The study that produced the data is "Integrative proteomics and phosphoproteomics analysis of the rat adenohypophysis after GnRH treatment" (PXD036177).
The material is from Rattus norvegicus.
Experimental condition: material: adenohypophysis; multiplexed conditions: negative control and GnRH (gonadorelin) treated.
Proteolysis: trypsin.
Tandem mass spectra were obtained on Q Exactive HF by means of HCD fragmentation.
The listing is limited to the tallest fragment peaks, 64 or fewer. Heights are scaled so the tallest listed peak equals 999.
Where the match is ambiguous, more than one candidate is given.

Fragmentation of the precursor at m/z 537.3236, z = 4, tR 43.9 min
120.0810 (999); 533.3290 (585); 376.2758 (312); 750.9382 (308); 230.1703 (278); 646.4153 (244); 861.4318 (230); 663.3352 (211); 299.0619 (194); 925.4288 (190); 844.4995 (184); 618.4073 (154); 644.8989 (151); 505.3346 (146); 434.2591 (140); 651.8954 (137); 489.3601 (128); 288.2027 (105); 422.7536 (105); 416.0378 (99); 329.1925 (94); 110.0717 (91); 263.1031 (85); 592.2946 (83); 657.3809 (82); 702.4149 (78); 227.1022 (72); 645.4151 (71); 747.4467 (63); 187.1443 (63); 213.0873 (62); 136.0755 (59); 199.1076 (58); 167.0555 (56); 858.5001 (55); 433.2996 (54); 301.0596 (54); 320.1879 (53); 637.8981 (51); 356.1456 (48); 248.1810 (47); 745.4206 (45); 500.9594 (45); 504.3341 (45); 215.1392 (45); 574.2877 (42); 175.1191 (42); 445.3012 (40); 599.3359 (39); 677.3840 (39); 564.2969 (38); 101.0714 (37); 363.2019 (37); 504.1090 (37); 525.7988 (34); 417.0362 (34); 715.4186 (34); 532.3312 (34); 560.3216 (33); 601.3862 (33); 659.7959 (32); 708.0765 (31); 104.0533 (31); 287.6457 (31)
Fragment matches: {"Imm-F": 120.0810, "internal PE-CO": 199.1076, "internal PD": 213.0873, "internal PE": 227.1022, "tag ion": 230.1703, "internal PEE": 356.1456, "y1": 376.2758, "y5++": 422.7536, "b2": 434.2591, "internal SK(tmt)": 445.3012, "y2": 489.3601, "y9+++": 500.9594, "a3": 505.3346, "b3": 533.3290, "internal DSK(tmt)": 560.3216, "y6++": 601.3862, "y3": 618.4073, "y7++": 644.8989, "b4": 646.4153, "b8++": 651.8954, "internal PDSK(tmt)": 657.3809, "y8++": 702.4149, "y4": 747.4467, "y9++": 750.9382, "y5": 844.4995, "b6": 858.5001}
Peptide: (tmt)-FGVLPDSK(tmt)PEEIK(tmt)
Match probability: 99%
Modifications: a TMT 6/10/11-plex tag on the N-terminus, a TMT 6/10/11-plex tag on K8 and a TMT 6/10/11-plex tag on K13
Elemental formula: C91[13C]12H167N18[15N]3O27
Calculated monoisotopic mass: 2145.2654 Da
Mass error: -0.0 ppm
Bonds covered: 11 of 12
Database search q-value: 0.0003
Protein: Nuclear pore complex protein Nup153 (Nup153, P49791)
Protein's organism: Rattus norvegicus
Observed mass: 2145.265 Da